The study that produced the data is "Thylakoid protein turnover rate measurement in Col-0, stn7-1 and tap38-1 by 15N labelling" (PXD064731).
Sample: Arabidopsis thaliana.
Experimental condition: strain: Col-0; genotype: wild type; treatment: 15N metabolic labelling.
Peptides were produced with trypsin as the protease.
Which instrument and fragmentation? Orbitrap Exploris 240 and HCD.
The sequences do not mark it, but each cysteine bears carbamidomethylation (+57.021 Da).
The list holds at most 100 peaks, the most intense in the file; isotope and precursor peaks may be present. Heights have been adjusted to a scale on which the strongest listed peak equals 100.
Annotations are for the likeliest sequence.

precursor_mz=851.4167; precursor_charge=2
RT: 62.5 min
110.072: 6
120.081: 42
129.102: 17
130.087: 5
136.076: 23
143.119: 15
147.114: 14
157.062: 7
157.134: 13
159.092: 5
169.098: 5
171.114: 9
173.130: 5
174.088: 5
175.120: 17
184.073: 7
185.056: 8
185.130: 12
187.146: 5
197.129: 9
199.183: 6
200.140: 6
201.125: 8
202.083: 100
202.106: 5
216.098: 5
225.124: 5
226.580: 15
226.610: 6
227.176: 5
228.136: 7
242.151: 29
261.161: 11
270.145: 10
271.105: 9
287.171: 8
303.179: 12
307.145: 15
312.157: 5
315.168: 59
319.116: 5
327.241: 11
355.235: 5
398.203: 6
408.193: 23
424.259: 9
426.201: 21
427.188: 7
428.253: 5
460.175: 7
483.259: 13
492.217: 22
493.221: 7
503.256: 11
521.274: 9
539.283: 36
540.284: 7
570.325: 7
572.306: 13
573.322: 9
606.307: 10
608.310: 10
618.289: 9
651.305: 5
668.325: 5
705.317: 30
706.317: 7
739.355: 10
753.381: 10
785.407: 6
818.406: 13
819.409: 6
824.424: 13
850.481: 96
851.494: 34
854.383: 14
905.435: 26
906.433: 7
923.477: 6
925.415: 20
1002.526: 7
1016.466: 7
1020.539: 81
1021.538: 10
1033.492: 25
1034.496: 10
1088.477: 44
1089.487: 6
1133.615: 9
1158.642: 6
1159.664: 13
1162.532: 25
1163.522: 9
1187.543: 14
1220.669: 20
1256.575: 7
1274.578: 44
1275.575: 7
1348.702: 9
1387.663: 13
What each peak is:
202.083 → b2
315.168 → b3
1274.578 → y11
1088.477 → y9
136.076 → imm Y
408.193 → y3
925.415 → y8
129.102 → y1-18
307.145 → y2
1187.543 → y10
854.383 → y7
147.114 → y1
1387.663 → y12
739.355 → y6
608.310 → y5
521.274 → y4
287.171 → a3
185.056 → b2-17
1275.575 → y11 13C
1256.575 → y11-18
184.073 → b2-18
1089.487 → y9 13C
130.087 → y1-17
174.088 → a2
428.253 → b4
Suggested sequence: SNLLSVYADMSLTCK (confidence 99%)
Mass error: +4.4 ppm
Explained intensity: 33%
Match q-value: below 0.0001
Neutral mass: 1700.819 Da
Order taken from the database: S1-N2